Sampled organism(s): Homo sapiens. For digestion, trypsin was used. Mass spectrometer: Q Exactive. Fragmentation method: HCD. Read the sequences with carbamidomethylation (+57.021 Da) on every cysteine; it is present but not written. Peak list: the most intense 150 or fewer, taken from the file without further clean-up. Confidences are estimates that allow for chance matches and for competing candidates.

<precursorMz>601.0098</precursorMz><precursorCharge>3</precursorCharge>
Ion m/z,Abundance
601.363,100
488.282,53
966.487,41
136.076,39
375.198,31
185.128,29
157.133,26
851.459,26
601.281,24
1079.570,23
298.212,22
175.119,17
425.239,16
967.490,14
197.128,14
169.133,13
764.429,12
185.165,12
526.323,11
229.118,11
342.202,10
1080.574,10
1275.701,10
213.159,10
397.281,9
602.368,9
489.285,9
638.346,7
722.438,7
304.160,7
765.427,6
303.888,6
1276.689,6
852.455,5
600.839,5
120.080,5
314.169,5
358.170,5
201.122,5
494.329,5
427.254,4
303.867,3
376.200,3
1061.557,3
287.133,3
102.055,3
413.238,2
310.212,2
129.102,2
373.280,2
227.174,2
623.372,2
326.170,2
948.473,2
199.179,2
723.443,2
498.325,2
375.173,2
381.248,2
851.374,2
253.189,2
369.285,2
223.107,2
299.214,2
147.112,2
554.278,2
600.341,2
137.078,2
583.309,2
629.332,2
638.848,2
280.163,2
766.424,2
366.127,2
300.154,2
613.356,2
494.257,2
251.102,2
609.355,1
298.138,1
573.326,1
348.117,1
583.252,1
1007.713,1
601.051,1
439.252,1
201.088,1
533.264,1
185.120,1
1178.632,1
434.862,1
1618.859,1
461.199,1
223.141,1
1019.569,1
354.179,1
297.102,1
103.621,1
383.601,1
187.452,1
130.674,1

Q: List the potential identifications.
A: ALLVEPVIN[Deamidated]SYLLAER
Est. probability: 99%
Also possible: none found

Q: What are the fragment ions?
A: 102.055 = Imm-E, 136.076 = Imm-Y, 137.078 = Imm-Y+i, 157.133 = a2, 169.133 = int PV-CO, 175.119 = y1, 185.128 = b2, 185.165 = int LV-CO, 197.128 = int PV, 199.179 = int LL-CO, 201.088 = int AE, 201.122 = int VE-CO, 213.159 = int LV, 223.107 = int SY-CO, 227.174 = int LL, 229.118 = int VE, 251.102 = int SY, 287.133 = y2-NH3, 298.212 = b3, 299.214 = b3+i, 304.160 = y2, 310.212 = int PVI, 314.169 = int LAE, 326.170 = int VEP, 342.202 = int LVE, 348.117 = int N[Deamidated]SY-H2O, 358.170 = y3-NH3, 366.127 = int N[Deamidated]SY, 369.285 = a4, 375.198 = y3, 376.200 = y3+i, 397.281 = b4, 425.239 = int VEPV, 427.254 = int LLAE, 439.252 = int LVEP, 488.282 = y4, 489.285 = y4+i, 498.325 = a5, 526.323 = b5, 623.372 = b6, 638.346 = y11²⁺, 638.848 = y11²⁺+i, 722.438 = b7, 723.443 = b7+i, 764.429 = y6, 765.427 = y6+i, 766.424 = y6+2i, 851.459 = y7, 852.455 = y7+i, 948.473 = y8-H2O, 966.487 = y8, 967.490 = y8+i, 1019.569 = b10-H2O, 1061.557 = y9-H2O, 1079.570 = y9, 1080.574 = y9+i, 1178.632 = y10, 1275.701 = y11

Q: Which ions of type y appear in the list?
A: y1, y2, y3, y4, y6, y7, y8, y9, y10 and y11.

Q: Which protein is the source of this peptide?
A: Protein-glutamine gamma-glutamyltransferase 2 (TGM2, P21980), residues 565 to 580.

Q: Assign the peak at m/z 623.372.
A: The peak at m/z 623.372 comes from b6, that is, the first 6 residues (ALLVEP), charge 1+.